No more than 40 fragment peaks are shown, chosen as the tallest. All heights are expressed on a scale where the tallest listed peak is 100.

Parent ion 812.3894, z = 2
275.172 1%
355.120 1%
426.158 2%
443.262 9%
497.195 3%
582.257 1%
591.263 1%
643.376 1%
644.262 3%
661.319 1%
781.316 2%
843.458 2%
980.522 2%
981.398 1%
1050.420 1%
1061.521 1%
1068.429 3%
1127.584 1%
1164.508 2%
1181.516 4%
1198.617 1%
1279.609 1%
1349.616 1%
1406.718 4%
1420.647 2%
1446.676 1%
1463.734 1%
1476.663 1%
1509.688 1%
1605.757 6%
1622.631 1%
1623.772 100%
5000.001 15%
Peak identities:
  275.17 y3 +AGK
  443.26 y5 +PA
  643.38 y7 +SI
  843.46 y9 +AE
  980.52 y10 +H
  1127.58 y11 +F
  1198.62 y12 +A
  1406.72 y14 +HA
  1463.73 y15 +G
  355.12 b3 +C[+57.0215]GH
  426.16 b4 +A
  497.20 b5 +A
  644.26 b6 +F
  781.32 b7 +H
  981.40 b9 +AE
  1068.43 b10 +S
  1181.52 b11 +I
  591.26 b11++
  1349.62 b13 +PA
  1420.65 b14 +A
  1050.42 b10-H2O
  582.26 b11-H2O++
  1623.77 precursor
Peptide call: C[+57.0215]GHAAFHAESIPAAGK
Reliability: 99%
Mods: carbamidomethylation on C1; Bonds covered: 12 of 15; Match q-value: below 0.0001; From protein: LIM zinc-binding domain-containing protein (BJG266_LOCUS20795, A0A814NHW1); Order taken from the database: A8-E9, P12-A13, G15-K16

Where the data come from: Sample origin: Adineta vaga. Digestion was done with trypsin. Data were collected on timsTOF Pro.